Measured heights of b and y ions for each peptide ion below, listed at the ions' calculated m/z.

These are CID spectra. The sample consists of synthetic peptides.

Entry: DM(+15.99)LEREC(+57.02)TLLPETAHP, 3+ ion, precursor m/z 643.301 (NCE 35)
213.111 2 y4++
253.130 5 y2
263.070 6 b2
324.167 3 y3
326.158 25 y6++
331.152 2 b5++
376.154 4 b3
382.701 8 y7++
425.214 6 y4
439.243 4 y8++
489.766 4 y9++
505.196 5 b4
526.213 18 b8++
554.257 13 y5
569.782 15 y10++
582.755 82 b9++
634.303 46 y11++
651.310 100 y6
661.297 7 b5
687.823 5 b11++
712.354 8 y12++
752.345 9 b12++
764.394 28 y7
776.875 8 y13++
790.340 9 b6
802.868 7 b13++
833.417 27 y14++
838.387 7 b14++
877.478 6 y8
906.916 17 b15++
906.935 17 y15++
950.371 6 b7
978.525 3 y9
1051.418 3 b8
1138.556 1 y10
1164.502 10 b9
1277.586 8 b10

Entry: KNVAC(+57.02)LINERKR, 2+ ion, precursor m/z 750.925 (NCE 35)
243.145 3 b2
303.214 12 y2
342.214 3 b3
400.228 1 b7++
408.246 1 y6++
413.251 6 b4
457.250 1 b8++
459.315 25 y3
464.788 2 y7++
521.771 2 b9++
544.803 3 y8++
573.281 5 b5
580.322 3 y9++
588.358 5 y4
599.822 8 b10++
629.856 14 y10++
663.869 12 b11++
686.365 36 b6
686.878 36 y11++
702.401 100 y5
799.449 12 b7
815.485 7 y6
913.492 5 b8
928.569 10 y7
1042.535 22 b9
1088.599 6 y8
1159.636 7 y9
1198.636 15 b10
1258.705 1 y10
1326.731 77 b11
1372.748 1 y11

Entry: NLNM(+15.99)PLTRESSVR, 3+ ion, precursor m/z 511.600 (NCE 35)
175.119 1 y1
181.113 1 y3++
224.629 1 y4++
228.134 8 b2
274.187 1 y2
289.151 1 y5++
342.177 1 b3
361.219 1 y3
367.201 1 y6++
417.725 3 y7++
448.251 1 y4
474.267 3 y8++
478.753 2 b8++
489.213 8 b4
522.793 10 y9++
543.274 1 b9++
577.294 1 y5
586.265 1 b5
596.311 14 y10++
630.306 1 b11++
653.333 100 y11++
679.840 1 b12++
699.349 1 b6
709.875 3 y12++
733.395 1 y6
800.397 1 b7
834.443 1 y7
947.527 1 y8
956.498 1 b8
1044.580 1 y9
1259.605 1 b11

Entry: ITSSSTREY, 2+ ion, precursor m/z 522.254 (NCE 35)
182.081 6 y1
215.139 33 b2
302.171 1 b3
311.124 2 y2
328.156 1 y5++
367.196 1 b7++
389.203 3 b4
415.188 6 y7++
431.717 7 b8++
465.712 4 y8++
467.225 5 y3
476.235 2 b5
568.273 12 y4
577.283 1 b6
655.305 16 y5
733.384 10 b7
742.337 14 y6
829.369 100 y7
862.427 14 b8
930.416 11 y8

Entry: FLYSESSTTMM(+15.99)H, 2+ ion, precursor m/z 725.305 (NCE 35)
261.160 21 b2
303.112 5 y2
362.144 3 y6++
424.223 17 b3
434.153 13 y3
470.181 3 y8++
511.255 12 b4
535.200 34 y4
595.229 98 y10++
636.248 31 y5
640.298 28 b5
651.771 7 y11++
727.330 1 b6
810.312 100 y7
814.362 6 b7
915.409 9 b8
939.355 32 y8
1016.457 6 b9
1026.387 81 y9
1147.498 2 b10
1189.450 70 y10
1294.533 5 b11
1302.534 1 y11

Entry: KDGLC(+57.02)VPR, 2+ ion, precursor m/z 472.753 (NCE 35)
175.119 28 y1
244.129 11 b2
266.139 4 y4++
272.172 5 y2
301.151 4 b3
337.171 2 b6++
371.240 10 y3
408.705 8 y7++
414.235 14 b4
531.271 7 y4
574.265 5 b5
644.355 30 y5
673.334 3 b6
701.376 37 y6
770.387 11 b7
816.403 100 y7

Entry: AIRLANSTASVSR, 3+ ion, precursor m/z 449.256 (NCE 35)
171.118 1 b3++
175.119 16 y1
181.113 1 y3++
185.128 4 b2
224.629 6 y4++
260.148 13 y5++
262.151 24 y2
263.179 4 b5++
310.672 11 y6++
320.200 5 b6++
341.230 4 b3
354.188 13 y7++
361.219 29 y3
363.716 9 b7++
411.209 27 y8++
414.240 53 b8++
448.251 3 y4
449.759 1 b9++
454.314 2 b4
493.275 19 b10++
503.270 3 y10++
519.289 100 y5
525.351 11 b5
542.809 7 b11++
581.320 9 y11++
586.325 10 b12++
620.336 13 y6
639.394 9 b6
707.368 5 y7
726.426 8 b7
821.411 1 y8
827.473 7 b8
898.510 1 b9

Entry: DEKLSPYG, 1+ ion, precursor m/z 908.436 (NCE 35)
336.155 8 y3
373.172 5 b3
423.187 10 y4
486.256 26 b4
536.271 2 y5
573.288 100 b5
664.366 12 y6
670.341 4 b6
793.409 40 y7
833.404 17 b7

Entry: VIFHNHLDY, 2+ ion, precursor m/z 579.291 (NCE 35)
182.081 5 y1
213.160 10 b2
249.147 1 b4++
274.129 1 y4++
297.108 15 y2
306.169 1 b5++
331.151 1 y5++
360.228 12 b3
374.698 12 b6++
399.680 3 y6++
410.192 4 y3
431.240 32 b7++
473.214 58 y7++
488.754 100 b8++
497.287 19 b4
529.756 14 y8++
547.251 5 y4
611.330 3 b5
661.294 13 y5
748.389 27 b6
798.353 14 y6
861.473 23 b7
945.421 39 y7
976.500 4 b8
1058.505 1 y8

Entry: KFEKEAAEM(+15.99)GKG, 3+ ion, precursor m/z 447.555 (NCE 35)
131.081 1 y3++
204.134 1 y2
261.156 2 y3
267.158 1 b4++
269.121 1 y5++
276.171 2 b2
304.639 2 y6++
331.679 2 b5++
340.158 1 y7++
367.198 2 b6++
402.716 3 b7++
405.213 6 b3
408.191 7 y4
467.237 1 b8++
468.726 4 y9++
533.248 16 y10++
533.308 16 b4
537.234 8 y5
540.755 2 b9++
569.266 6 b10++
606.782 100 y11++
608.271 23 y6
633.313 2 b11++
662.351 1 b5
679.308 6 y7
733.388 1 b6
804.425 1 b7
808.351 3 y8
933.468 1 b8
936.445 1 y9
1137.525 1 b10

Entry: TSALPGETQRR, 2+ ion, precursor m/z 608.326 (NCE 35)
175.119 5 y1
189.087 1 b2
260.124 33 b3
331.220 1 y2
345.188 14 y5++
373.208 11 b4
422.225 100 y7++
459.279 3 y3
470.261 13 b5
478.767 27 y8++
514.286 27 y9++
527.282 3 b6
557.802 13 y10++
560.326 36 y4
656.325 5 b7
689.369 2 y5
746.390 5 y6
757.373 1 b8
843.443 59 y7
885.431 2 b9
956.527 2 y8
1027.564 1 y9
1041.532 29 b10
1114.596 1 y10

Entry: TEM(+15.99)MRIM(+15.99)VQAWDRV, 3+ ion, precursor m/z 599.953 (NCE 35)
195.111 1 y3++
231.098 9 b2
274.187 4 y2
288.150 2 y4++
323.669 1 y5++
333.141 1 b5++
378.133 3 b3
389.214 9 y3
437.233 7 y7++
463.201 18 b7++
509.173 5 b4
512.735 28 b8++
567.292 7 y9++
575.294 38 y4
576.764 36 b9++
612.283 12 b10++
645.343 5 y10++
646.331 39 y5
665.275 4 b5
705.322 3 b11++
710.863 18 y11++
762.836 4 b12++
774.389 25 y6
778.359 4 b6
784.381 100 y12++
840.886 12 b13++
848.902 5 y13++
873.458 12 y7
925.394 7 b7
1020.493 1 y8
1024.462 9 b8
1133.577 1 y9
1152.521 1 b9
1223.558 1 b10

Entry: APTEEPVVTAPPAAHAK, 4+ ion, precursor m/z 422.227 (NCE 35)
147.113 1 y1
166.433 1 y5+++
169.097 2 b2
178.108 1 y3++
213.627 1 y4++
218.150 1 y2
231.134 1 y7+++
249.145 1 y5++
254.813 1 y8+++
270.145 1 b3
288.496 26 y9+++
297.672 1 y6++
321.519 61 y10+++
346.198 100 y7++
355.209 2 y3
381.716 16 y8++
386.893 6 y12+++
399.187 3 b4
426.246 1 y4
429.907 1 y13+++
432.240 40 y9++
472.921 4 y14+++
481.775 71 y10++
497.283 1 y5
506.603 1 y15+++
528.230 3 b5
531.309 2 y11++
579.835 1 y12++
594.336 4 y6
625.283 4 b6
644.356 1 y13++
691.389 5 y7
724.351 20 b7
759.402 1 y15++
762.426 1 y8
770.394 1 b16++
823.420 4 b8
863.473 1 y9
924.467 1 b9
995.504 1 b10